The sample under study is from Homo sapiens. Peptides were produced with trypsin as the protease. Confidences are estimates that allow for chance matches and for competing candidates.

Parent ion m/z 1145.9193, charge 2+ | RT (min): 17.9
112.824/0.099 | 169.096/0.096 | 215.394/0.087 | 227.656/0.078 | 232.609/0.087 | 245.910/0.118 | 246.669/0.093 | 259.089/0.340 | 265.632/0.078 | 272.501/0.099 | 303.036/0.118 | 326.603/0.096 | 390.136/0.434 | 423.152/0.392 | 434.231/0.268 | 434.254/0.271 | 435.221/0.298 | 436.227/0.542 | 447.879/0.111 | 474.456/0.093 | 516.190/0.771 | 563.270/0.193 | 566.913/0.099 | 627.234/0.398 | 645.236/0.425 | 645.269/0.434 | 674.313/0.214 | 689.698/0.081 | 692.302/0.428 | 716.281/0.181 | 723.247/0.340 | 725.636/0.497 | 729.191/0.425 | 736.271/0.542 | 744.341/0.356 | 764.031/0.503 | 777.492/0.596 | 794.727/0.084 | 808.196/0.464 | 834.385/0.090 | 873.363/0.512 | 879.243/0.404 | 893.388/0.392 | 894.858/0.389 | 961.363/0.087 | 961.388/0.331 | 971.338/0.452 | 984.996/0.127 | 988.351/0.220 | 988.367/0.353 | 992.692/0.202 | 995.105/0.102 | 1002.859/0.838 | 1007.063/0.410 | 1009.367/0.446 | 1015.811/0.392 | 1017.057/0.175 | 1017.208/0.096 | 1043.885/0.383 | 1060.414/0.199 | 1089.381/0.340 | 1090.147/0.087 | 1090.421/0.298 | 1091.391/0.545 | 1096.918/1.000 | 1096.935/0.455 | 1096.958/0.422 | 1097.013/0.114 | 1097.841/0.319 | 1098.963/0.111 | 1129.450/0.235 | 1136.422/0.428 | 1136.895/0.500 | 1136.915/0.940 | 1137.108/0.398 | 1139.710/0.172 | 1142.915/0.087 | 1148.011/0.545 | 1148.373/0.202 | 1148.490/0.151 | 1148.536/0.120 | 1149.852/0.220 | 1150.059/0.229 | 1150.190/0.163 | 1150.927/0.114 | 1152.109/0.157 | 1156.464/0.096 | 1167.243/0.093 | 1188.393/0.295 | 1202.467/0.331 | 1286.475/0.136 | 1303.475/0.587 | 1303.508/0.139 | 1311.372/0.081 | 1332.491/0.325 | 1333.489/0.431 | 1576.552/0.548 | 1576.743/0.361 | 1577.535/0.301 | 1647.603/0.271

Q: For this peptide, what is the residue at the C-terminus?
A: K, lysine.

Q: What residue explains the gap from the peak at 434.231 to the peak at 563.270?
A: Taking the difference yields 129.039, in agreement with glutamate (E), residue mass 129.043.

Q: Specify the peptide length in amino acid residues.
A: It has 19 residues.

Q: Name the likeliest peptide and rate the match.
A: EEEQEADEEDVS(ph)EEEAESK - secure

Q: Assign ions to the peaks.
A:
m/z 259.089: b2
m/z 434.231: y4
m/z 516.190: b4
m/z 563.270: y5
m/z 627.234: b5-H2O
m/z 645.236: b5
m/z 692.302: y6
m/z 716.281: b6
m/z 971.338: y8-NH3
m/z 988.351: y8
m/z 1089.381: b9
m/z 1096.935: prec-H3PO4++
m/z 1136.915: prec-H2O++
m/z 1202.467: y10
m/z 1286.475: b11-NH3
m/z 1303.475: b11

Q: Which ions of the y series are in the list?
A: y4, y5, y6, y8 and y10.

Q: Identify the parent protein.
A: Thioredoxin-related transmembrane protein 1 (TMX1, Q9H3N1), residues 236 to 254.

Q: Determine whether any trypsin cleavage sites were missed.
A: Count: 0.